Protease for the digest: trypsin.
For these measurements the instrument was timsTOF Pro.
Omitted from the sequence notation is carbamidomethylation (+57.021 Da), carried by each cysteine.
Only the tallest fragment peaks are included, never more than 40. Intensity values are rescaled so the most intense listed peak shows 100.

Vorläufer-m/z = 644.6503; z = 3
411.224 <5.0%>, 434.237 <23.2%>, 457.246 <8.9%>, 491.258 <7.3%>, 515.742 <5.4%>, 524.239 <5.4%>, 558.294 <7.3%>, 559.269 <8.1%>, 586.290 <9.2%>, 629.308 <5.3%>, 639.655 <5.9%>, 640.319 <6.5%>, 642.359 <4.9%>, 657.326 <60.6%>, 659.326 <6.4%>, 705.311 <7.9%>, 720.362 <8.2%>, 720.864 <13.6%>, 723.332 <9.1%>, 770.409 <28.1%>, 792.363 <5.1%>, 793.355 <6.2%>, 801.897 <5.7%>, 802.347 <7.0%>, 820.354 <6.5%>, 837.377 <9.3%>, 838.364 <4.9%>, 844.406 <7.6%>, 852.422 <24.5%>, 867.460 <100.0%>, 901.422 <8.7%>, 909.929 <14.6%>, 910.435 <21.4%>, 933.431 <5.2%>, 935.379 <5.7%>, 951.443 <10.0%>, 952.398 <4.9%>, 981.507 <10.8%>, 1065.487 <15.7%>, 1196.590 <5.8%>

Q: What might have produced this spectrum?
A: {"LDTYDKNTNPIAEFYK": "secure"}

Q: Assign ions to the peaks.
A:
| m/z | ion |
|---|---|
| 457.246 | y3 +FYK |
| 586.290 | y4 +E |
| 657.326 | y5 +A |
| 770.409 | y6 +I |
| 867.460 | y7 +P |
| 434.237 | y7^2+ |
| 981.507 | y8 +N |
| 491.258 | y8^2+ |
| 1196.590 | y10 +NT |
| 720.362 | y12^2+ +DK |
| 801.897 | y13^2+ +Y |
| 852.422 | y14^2+ +T |
| 909.929 | y15^2+ +D |
| 951.443 | b8 |
| 1065.487 | b9 +N |
| 901.422 | y15-17^2+ |
| 933.431 | b8-18 |
| 524.239 | b9-18^2+ |
| 629.308 | b11-18^2+ |
| 411.224 | int PIAE |
| 558.294 | int PIAEF |
| 720.864 | y12^2+ iso1 |
| 910.435 | y15^2+ iso1 |

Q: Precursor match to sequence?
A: Using the theoretical m/z of 644.6510, one obtains an error of -1.1 ppm.

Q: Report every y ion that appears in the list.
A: y3, y4, y5, y6, y7, y8, y10, y12, y13, y14 and y15.

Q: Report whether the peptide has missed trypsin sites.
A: 1 missed, following K6.

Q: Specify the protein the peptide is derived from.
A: GTP:AMP phosphotransferase, mitochondrial (XAT740_LOCUS14113, A0A814I2B4, Adineta ricciae), residues 172 to 187.